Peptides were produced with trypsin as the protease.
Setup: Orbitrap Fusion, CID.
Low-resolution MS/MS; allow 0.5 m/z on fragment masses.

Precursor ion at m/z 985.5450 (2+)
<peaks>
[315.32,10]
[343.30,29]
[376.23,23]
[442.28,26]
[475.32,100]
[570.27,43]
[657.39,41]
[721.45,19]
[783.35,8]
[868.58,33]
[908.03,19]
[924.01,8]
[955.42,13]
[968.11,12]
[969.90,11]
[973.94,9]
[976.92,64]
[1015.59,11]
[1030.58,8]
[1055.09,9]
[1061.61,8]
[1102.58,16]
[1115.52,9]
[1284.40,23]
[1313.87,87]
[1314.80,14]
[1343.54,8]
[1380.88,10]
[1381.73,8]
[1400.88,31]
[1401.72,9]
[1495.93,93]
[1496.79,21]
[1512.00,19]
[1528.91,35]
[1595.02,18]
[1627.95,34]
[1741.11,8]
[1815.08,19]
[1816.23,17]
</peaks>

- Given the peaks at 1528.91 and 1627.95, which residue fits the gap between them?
  Subtraction gives 99.04, which matches the residue mass of valine (V) (99.07).

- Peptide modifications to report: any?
  Yes. Reportable: a TMT 6/10/11-plex tag on the N-terminus and a TMT 6/10/11-plex tag on K13.

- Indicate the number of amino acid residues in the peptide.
  13 residues long.

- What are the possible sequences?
  (tmt)-LVQSPNSFFMDVK(tmt), 99%

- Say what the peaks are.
  * 315.32 = a1
* 343.30 = b1
* 376.23 = y1
* 442.28 = b2
* 475.32 = y2
* 570.27 = b3
* 657.39 = b4
* 721.45 = y4
* 868.58 = y5 or b6
* 955.42 = b7
* 976.92 = parent-H2O++
* 1015.59 = y6
* 1102.58 = y7 or b8
* 1313.87 = y9
* 1314.80 = y9 isotope
* 1380.88 = b10
* 1381.73 = b10 isotope
* 1400.88 = y10
* 1401.72 = y10 isotope
* 1495.93 = b11
* 1496.79 = b11 isotope
* 1528.91 = y11
* 1595.02 = b12
* 1627.95 = y12

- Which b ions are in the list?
  b1, b2, b3, b4, b7, b10, b11 and b12.

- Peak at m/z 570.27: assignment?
  m/z 570.27: b3, the first 3 residues (LVQ), charge 1+.